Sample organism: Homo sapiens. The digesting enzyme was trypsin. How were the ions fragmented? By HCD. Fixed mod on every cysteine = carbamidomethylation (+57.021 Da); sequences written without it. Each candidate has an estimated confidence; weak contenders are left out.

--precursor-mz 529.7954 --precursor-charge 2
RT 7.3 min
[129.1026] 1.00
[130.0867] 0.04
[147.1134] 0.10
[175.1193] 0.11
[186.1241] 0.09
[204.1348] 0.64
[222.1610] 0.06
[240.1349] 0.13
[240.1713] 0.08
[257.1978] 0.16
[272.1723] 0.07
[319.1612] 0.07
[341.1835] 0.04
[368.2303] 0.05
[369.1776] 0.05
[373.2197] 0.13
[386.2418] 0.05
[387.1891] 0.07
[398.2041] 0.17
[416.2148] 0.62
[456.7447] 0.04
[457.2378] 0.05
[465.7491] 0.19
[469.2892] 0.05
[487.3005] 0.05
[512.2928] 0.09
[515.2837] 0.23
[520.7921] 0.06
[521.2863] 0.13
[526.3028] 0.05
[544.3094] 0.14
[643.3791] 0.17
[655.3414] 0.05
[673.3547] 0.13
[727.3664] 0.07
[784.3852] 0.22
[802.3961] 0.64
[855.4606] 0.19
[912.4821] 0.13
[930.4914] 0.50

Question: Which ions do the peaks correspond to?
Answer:
147.1134	y(1)
204.1348	y(2)
319.1612	y(3)
416.2148	y(4)
544.3094	y(5)
673.3547	y(6)
802.3961	y(7)
930.4914	y(8)
465.7491	y(8)^2+
257.1978	b(2)
386.2418	b(3)
515.2837	b(4)
643.3791	b(5)
855.4606	b(7)
912.4821	b(8)
456.7447	b(8)^2+
129.1026	y(1)-18
130.0867	y(1)-17
186.1241	y(2)-18
398.2041	y(4)-18
655.3414	y(6)-18
784.3852	y(7)-18
457.2378	y(8)-17^2+
240.1713	b(2)-17
368.2303	b(3)-18
520.7921	precursor-18^2+
521.2863	precursor-17^2+
341.1835	internal KPN[+0.9840]
369.1776	internal KEE-18
387.1891	internal KEE

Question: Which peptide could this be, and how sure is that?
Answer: KKEEKPN[+0.9840]GK
Certainty: almost certain, 99%

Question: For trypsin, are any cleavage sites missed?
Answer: It contains 2, located after K1 and K2.

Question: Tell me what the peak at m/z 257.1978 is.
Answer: You are looking at b(2) at m/z 257.1978, which corresponds to the first 2 residues (KK), charge 1+.